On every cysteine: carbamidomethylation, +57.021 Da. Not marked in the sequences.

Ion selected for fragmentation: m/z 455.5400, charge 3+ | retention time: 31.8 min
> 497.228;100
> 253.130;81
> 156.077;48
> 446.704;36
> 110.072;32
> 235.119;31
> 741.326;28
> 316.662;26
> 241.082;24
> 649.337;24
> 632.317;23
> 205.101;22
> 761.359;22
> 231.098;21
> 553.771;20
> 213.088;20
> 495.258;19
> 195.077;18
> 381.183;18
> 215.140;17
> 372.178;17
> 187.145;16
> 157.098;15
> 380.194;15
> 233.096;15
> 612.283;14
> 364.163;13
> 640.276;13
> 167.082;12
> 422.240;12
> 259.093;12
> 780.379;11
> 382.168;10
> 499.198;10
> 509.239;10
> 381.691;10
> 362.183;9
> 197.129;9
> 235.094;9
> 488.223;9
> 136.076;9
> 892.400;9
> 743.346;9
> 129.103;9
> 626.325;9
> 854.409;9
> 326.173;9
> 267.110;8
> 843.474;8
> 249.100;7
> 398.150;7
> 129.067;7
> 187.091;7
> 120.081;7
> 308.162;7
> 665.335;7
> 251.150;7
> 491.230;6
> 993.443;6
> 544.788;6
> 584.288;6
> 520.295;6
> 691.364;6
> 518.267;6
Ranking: {"EEITMEHLEPH": "90%"}
Formula: C58H89N15O21S
Bond coverage: 8 of 10
Protein: Torsin-3A (TOR3A, Q9H497)
Position in protein: 295-305
Fragment ions:
> 497.228;100 (y8++)
> 253.130;81 (y2)
> 156.077;48 (y1)
> 446.704;36 (y7++)
> 110.072;32 (imm H)
> 235.119;31 (y2-H2O)
> 741.326;28 (unassigned)
> 316.662;26 (y5++)
> 241.082;24 (b2-H2O)
> 649.337;24 (unassigned)
> 632.317;23 (y5)
> 205.101;22 (internal TM-CO)
> 761.359;22 (y6)
> 231.098;21 (a2)
> 553.771;20 (y9++)
> 213.088;20 (unassigned)
> 495.258;19 (y4)
> 195.077;18 (unassigned)
> 381.183;18 (y6++)
> 215.140;17 (internal IT)
> 372.178;17 (b3)
> 187.145;16 (internal IT-CO)
> 157.098;15 (unassigned)
> 380.194;15 (internal EHL)
> 233.096;15 (internal TM)
> 612.283;14 (unassigned)
> 364.163;13 (y3-H2O)
> 640.276;13 (unassigned)
> 167.082;12 (unassigned)
> 422.240;12 (unassigned)
> 259.093;12 (b2)
> 780.379;11 (unassigned)
> 382.168;10 (unassigned)
> 499.198;10 (internal TMEH)
> 509.239;10 (internal EHLE)
> 381.691;10 (unassigned)
> 362.183;9 (internal EHL-H2O)
> 197.129;9 (internal IT-H2O)
> 235.094;9 (unassigned)
> 488.223;9 (y8-H2O++)
> 136.076;9 (unassigned)
> 892.400;9 (y7)
> 743.346;9 (y6-H2O)
> 129.103;9 (unassigned)
> 626.325;9 (unassigned)
> 854.409;9 (unassigned)
> 326.173;9 (unassigned)
> 267.110;8 (internal EH)
> 843.474;8 (unassigned)
> 249.100;7 (internal EH-H2O)
> 398.150;7 (internal MEH)
> 129.067;7 (unassigned)
> 187.091;7 (unassigned)
> 120.081;7 (unassigned)
> 308.162;7 (unassigned)
> 665.335;7 (unassigned)
> 251.150;7 (internal HL)
> 491.230;6 (unassigned)
> 993.443;6 (y8)
> 544.788;6 (unassigned)
> 584.288;6 (unassigned)
> 520.295;6 (unassigned)
> 691.364;6 (unassigned)
> 518.267;6 (unassigned)

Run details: Origin (species): Homo sapiens. Method used for fragmentation: HCD.